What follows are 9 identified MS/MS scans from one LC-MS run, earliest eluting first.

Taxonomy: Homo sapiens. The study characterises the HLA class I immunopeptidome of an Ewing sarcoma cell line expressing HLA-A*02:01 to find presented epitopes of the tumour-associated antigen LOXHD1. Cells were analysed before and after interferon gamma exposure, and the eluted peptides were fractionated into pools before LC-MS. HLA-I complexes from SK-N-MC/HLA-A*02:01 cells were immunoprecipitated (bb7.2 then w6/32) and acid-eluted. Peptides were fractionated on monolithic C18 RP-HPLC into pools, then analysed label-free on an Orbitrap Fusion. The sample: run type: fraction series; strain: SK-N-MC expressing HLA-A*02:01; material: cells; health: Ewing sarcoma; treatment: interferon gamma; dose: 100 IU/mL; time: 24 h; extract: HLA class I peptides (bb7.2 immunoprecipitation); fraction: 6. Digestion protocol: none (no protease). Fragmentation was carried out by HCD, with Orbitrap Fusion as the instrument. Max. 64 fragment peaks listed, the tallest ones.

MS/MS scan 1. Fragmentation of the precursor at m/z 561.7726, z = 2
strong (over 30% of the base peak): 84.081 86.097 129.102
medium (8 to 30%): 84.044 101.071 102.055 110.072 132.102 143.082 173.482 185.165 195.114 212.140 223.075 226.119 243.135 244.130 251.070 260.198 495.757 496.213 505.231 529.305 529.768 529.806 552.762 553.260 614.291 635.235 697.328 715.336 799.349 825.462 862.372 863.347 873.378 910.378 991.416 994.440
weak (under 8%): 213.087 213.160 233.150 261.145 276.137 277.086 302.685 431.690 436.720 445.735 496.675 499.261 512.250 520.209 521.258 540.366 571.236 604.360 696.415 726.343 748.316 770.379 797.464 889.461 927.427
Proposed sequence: KM[+15.9949]EDDIDKI
Conf.: firm
Intensity explained: 39%
Backbone bonds with an ion: 7 of 8
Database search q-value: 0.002
Taxon: Homo sapiens
Neutral mass: 1121.531 Da
Labelled peaks:
mz,ion
84.044,imm E-H2O
84.081,imm K-NH3
86.097,imm L/I
102.055,imm E
132.102,y1+
212.140,b2-CH4SO+
260.198,y2+
276.137,b2+
520.209,b4+
529.768,precursor-CH4SO++
552.762,precursor-H2O++
553.260,precursor-NH3++
571.236,b5-CH4SO+
635.235,b5+
748.316,b6+
799.349,b7-CH4SO+
863.347,b7+
994.440,y8+

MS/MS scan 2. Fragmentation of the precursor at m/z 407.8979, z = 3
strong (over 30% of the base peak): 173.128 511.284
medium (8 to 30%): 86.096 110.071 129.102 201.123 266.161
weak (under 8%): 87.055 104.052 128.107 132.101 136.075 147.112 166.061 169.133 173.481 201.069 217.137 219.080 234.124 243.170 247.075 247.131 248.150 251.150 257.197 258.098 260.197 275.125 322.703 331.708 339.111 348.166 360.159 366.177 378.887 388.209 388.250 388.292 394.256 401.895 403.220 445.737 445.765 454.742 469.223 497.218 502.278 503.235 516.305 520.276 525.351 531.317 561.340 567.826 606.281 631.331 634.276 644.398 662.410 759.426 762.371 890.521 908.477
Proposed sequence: SLMDIHHKKL
Conf.: firm
Intensity explained: 81%
Backbone bonds with an ion: 9 of 9
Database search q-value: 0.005
Taxon: Homo sapiens
Neutral mass: 1220.672 Da
Labelled peaks:
mz,ion
86.096,imm L/I
104.052,imm M
110.071,imm H
132.101,y1+
173.128,a2+
201.123,b2+
219.080,int. MD-CO
243.170,y2-NH3+
247.075,int. MD
247.131,int. HH-CO
251.150,int. IH
257.197,int. KK
260.197,y2+
266.161,int. HK
275.125,int. HH
331.708,y5++
360.159,int. LMD
366.177,int. DIH
378.887,y9+++
388.209,int. IHH
388.250,y6++
388.292,y3+
394.256,int. HKK
401.895,precursor-H2O+++
403.220,int. HHK
445.765,y7++
497.218,int. MDIH
502.278,y8-H2O++
503.235,int. DIHH
511.284,y8++
516.305,int. IHHK
525.351,y4+
531.317,int. HHKK
567.826,y9++
662.410,y5+
890.521,y7+

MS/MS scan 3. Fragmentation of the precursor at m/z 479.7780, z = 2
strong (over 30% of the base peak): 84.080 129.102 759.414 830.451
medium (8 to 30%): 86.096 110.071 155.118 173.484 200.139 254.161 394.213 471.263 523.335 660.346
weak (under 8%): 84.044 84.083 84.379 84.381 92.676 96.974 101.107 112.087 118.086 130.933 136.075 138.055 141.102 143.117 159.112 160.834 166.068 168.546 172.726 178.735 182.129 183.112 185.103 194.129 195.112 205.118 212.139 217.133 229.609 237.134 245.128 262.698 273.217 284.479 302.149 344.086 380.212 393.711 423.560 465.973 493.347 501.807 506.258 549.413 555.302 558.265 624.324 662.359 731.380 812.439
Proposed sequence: KAPRPFGSV
Conf.: firm
Intensity explained: 48%
Backbone bonds with an ion: 6 of 8
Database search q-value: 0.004
Taxon: Homo sapiens
Neutral mass: 957.541 Da
Labelled peaks:
mz,ion
84.080,imm K-NH3
101.107,a1+
112.087,imm R-NH3
118.086,y1+
182.129,b2-H2O+
183.112,b2-NH3+
200.139,b2+
205.118,y2+
302.149,int. PFG
380.212,y7++
471.263,precursor-NH3++
506.258,y5+
555.302,int. PRPFG
662.359,y6+
759.414,y7+
812.439,y8-H2O+
830.451,y8+

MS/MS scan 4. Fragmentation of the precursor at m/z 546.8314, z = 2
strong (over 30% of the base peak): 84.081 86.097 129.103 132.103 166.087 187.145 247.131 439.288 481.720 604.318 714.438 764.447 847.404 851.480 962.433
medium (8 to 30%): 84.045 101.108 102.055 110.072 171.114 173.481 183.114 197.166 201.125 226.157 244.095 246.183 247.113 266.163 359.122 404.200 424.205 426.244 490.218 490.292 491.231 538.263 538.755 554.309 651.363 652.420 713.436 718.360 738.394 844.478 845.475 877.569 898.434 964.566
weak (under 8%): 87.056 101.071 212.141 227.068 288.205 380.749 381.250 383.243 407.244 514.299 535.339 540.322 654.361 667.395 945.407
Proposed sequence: KLSPLHERI
Conf.: firm
Intensity explained: 32%
Backbone bonds with an ion: 7 of 8
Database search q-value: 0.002
Taxon: Homo sapiens
Neutral mass: 1091.648 Da
Labelled peaks:
mz,ion
84.045,imm E-H2O
84.081,imm K-NH3
86.097,imm L/I
101.108,a1+
102.055,imm E
110.072,imm H
132.103,y1+
288.205,y2+
426.244,y7++
554.309,y4+
667.395,y5+
764.447,y6+
851.480,y7+
964.566,y8+
Probably mixed in: KM[+15.9949]QSINEDL (2+, m/z 547.27): y2+ 247.131, b3+ 404.200, y4+ 490.218, b4+ 491.231, b5+ 604.318, b6+ 718.360, b7+ 847.404, b8+ 962.433

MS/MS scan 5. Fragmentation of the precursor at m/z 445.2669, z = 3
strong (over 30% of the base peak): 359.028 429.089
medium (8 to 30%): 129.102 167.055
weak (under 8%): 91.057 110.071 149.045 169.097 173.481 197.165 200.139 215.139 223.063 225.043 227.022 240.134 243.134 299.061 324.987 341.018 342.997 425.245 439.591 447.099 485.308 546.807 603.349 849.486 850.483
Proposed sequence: KLLEVEHPAAKV
Conf.: good
Intensity explained: 7%
Backbone bonds with an ion: 4 of 11
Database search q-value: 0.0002
Taxon: Homo sapiens
Neutral mass: 1332.779 Da
Labelled peaks:
mz,ion
110.071,imm H
425.245,b7++
439.591,precursor-NH3+++
485.308,y5+
546.807,y10++
603.349,y11++
849.486,b7+
850.483,y8+

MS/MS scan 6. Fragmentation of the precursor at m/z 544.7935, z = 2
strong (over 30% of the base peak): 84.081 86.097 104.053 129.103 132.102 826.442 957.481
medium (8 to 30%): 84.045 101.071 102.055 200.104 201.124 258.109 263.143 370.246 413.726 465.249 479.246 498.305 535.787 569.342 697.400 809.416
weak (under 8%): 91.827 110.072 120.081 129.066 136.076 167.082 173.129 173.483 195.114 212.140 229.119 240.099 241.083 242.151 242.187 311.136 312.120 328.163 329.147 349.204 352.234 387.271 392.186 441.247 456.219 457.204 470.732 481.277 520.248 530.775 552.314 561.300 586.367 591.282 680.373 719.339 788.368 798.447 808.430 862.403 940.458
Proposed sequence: KLQQAQEML
Conf.: firm
Intensity explained: 82%
Backbone bonds with an ion: 7 of 8
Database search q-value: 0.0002
Taxon: Homo sapiens
Neutral mass: 1087.572 Da
Labelled peaks:
mz,ion
84.045,imm E-H2O
84.081,imm K-NH3
86.097,imm L/I
101.071,imm Q
102.055,imm E
104.053,imm M
132.102,y1+
200.104,int. QA
240.099,int. QE-H2O
242.151,int. LQ
242.187,b2+
258.109,int. QE
263.143,y2+
311.136,int. AQE-H2O
328.163,int. QQA
329.147,int. AQE
349.204,b6++
352.234,b3-H2O+
370.246,b3+
392.186,y3+
413.726,b7++
441.247,int. LQQA
456.219,int. QQAQ
457.204,int. QAQE
470.732,b8-NH3++
479.246,b8++
481.277,b4-NH3+
498.305,b4+
520.248,y4+
535.787,precursor-H2O++
552.314,b5-NH3+
569.342,b5+
591.282,y5+
680.373,b6-NH3+
697.400,b6+
719.339,y6+
798.447,a7+
808.430,b7-H2O+
809.416,b7-NH3+
826.442,b7+
940.458,b8-NH3+
957.481,b8+

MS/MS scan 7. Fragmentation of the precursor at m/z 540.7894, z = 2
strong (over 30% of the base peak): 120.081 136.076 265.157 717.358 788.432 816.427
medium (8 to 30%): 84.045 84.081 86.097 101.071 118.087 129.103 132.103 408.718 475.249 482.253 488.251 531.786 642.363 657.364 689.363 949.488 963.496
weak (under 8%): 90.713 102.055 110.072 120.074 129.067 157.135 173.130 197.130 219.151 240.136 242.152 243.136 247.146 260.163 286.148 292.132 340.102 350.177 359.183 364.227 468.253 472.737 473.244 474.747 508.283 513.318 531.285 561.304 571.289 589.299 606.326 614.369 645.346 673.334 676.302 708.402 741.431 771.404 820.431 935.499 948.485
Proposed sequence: RTTETQVFV
Conf.: good
Intensity explained: 65%
Backbone bonds with an ion: 5 of 8
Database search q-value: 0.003
Taxon: Homo sapiens
Neutral mass: 1079.564 Da
Labelled peaks:
mz,ion
84.045,imm E-H2O
101.071,imm Q
102.055,imm E
118.087,y1+
120.081,imm F
247.146,y2-H2O+
265.157,y2+
286.148,b5-H2O++
350.177,b6-H2O++
359.183,b6++
364.227,y3+
408.718,b7++
473.244,b8-H2O++
482.253,b8++
488.251,b4+
531.786,precursor-H2O++
561.304,a5+
571.289,b5-H2O+
589.299,b5+
689.363,a6+
717.358,b6+
788.432,a7+
816.427,b7+
935.499,a8+
963.496,b8+

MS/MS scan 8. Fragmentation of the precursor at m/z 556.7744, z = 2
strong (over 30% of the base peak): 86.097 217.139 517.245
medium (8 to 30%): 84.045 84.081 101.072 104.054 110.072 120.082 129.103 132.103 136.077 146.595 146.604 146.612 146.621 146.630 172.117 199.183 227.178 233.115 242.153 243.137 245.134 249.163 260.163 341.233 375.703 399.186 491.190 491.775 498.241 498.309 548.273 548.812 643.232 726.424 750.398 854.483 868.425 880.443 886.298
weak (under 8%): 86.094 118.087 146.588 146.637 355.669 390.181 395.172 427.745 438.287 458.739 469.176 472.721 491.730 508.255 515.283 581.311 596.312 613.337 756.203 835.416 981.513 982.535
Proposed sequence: MLEQHLQDV
Conf.: firm
Intensity explained: 31%
Backbone bonds with an ion: 4 of 8
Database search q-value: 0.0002
Taxon: Homo sapiens
Neutral mass: 1111.534 Da
Labelled peaks:
mz,ion
84.045,imm E-H2O
86.097,imm L/I
101.072,imm Q
104.054,imm M
110.072,imm H
118.087,y1+
217.139,a2+
233.115,y2+
245.134,b2+
395.172,int. EQH
498.241,b8++
508.255,int. LEQH
868.425,y7+
880.443,b7+
981.513,y8+

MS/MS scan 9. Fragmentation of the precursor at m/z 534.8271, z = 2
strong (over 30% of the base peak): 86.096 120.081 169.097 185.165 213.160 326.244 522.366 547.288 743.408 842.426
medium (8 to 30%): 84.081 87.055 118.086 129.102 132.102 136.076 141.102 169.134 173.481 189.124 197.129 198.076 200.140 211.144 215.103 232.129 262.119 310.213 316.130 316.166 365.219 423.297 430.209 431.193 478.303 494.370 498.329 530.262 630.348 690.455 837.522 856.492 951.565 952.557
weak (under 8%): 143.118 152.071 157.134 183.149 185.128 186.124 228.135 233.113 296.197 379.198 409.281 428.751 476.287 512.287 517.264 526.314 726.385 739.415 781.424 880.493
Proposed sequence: VILPVPAFNV
Conf.: firm
Intensity explained: 74%
Backbone bonds with an ion: 7 of 9
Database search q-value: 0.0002
Taxon: Homo sapiens
Neutral mass: 1067.640 Da
Labelled peaks:
mz,ion
86.096,imm L/I
87.055,imm N
118.086,y1+
120.081,imm F
141.102,int. PA-CO
169.097,int. PA
169.134,int. PV-CO
183.149,int. LP-CO
185.165,a2+
197.129,int. PV
211.144,int. LP
213.160,b2+
215.103,y2-NH3+
232.129,y2+
262.119,int. FN
310.213,int. LPV
316.166,int. PAF
326.244,b3+
365.219,int. PVPA
379.198,y3+
423.297,b4+
430.209,int. PAFN
494.370,a5+
512.287,int. PVPAF
522.366,b5+
526.314,precursor-NH3++
530.262,y5-NH3+
547.288,y5+
690.455,b7+
726.385,y7-NH3+
743.408,y7+
837.522,b8+
856.492,y8+
951.565,b9+
952.557,y9-NH3+